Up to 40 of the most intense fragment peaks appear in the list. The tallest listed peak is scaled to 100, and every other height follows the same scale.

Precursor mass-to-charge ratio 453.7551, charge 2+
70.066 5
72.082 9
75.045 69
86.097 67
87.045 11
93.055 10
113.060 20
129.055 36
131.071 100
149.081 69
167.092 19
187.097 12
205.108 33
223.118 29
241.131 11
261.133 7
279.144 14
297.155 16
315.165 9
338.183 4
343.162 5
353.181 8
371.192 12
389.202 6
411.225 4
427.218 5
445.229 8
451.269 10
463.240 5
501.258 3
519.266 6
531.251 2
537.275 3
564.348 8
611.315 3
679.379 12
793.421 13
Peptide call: INDILYR
How sure: almost certain, 99%
Formula: C41H67N11O12
Bonds covered: 5 of 6
Protein's organism: Plasmodium falciparum
Residues whose order the peaks leave open: Y6-R7
Assignments:
immonium L/I: 86.097
a3: 315.165
y2: 338.183
b3: 343.162
y3: 451.269
y4: 564.348
y5: 679.379
y6: 793.421

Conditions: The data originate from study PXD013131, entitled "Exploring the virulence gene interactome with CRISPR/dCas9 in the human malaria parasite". The origin of the sample is Plasmodium falciparum 3D7. The sample: strain: 3D7. Proteins were proteolysed with trypsin. The measurements used Q Exactive HF-X as the mass spectrometer and HCD for fragmentation.